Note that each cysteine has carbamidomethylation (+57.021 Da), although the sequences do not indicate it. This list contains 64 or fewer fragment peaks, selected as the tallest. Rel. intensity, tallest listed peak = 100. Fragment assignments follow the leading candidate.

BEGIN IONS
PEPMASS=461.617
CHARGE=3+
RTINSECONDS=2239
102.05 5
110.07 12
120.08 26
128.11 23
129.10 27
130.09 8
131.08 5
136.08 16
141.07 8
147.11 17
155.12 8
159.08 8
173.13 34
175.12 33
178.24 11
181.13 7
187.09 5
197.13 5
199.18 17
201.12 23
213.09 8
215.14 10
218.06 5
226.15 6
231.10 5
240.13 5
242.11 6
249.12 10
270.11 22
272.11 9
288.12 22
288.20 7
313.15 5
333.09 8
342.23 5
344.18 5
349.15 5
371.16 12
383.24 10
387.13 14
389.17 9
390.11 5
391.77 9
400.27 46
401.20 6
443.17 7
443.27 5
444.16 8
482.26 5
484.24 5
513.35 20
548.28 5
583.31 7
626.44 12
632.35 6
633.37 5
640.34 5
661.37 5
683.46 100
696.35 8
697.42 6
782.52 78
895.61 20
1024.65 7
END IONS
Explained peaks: 175.12 (y1), 400.27 (y3), 513.35 (y4), 626.44 (y5), 683.46 (y6), 342.23 (y6++), 782.52 (y7), 391.77 (y7++), 895.61 (y8), 1024.65 (y9), 201.12 (b2), 383.24 (y3-NH3), 240.13 (b3-H2O), 583.31 (b6-H2O), 173.13 (a2), 131.08 (int TG-CO), 141.07 (int TG-H2O), 159.08 (int TG), 213.09 (int TE-H2O), 226.15 (int PK), 231.10 (int TE), 270.11 (int GTE-H2O), 288.12 (int GTE), 344.18 (int TEI), 389.17 (int TGTE), 401.20 (int GTEI), 102.05 (imm E)
Peptide: VTGTEIVGLIPKR (0.99)
Mods: none
Molecular formula: C62H111N17O18
Calculated monoisotopic mass: 1381.8293 Da
Share of listed intensity explained: 60%
Bond coverage: 9 of 12
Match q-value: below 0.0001
Precursor neutral mass: 1381.829 Da
Residues the ladder does not order: V1-T2, G3-T4, P11-K12

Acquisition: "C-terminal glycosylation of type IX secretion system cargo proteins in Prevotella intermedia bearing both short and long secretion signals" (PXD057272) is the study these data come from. Sample organism: Prevotella intermedia ATCC 25611 = DSM 20706. Sample details: strain: ATCC 25611; medium: brain-heart infusion and tryptic soy broth with hemin, vitamin K and cysteine; time: 24 h growth. Enzymatic digestion was performed using trypsin. MS/MS acquired on Orbitrap Fusion Lumos.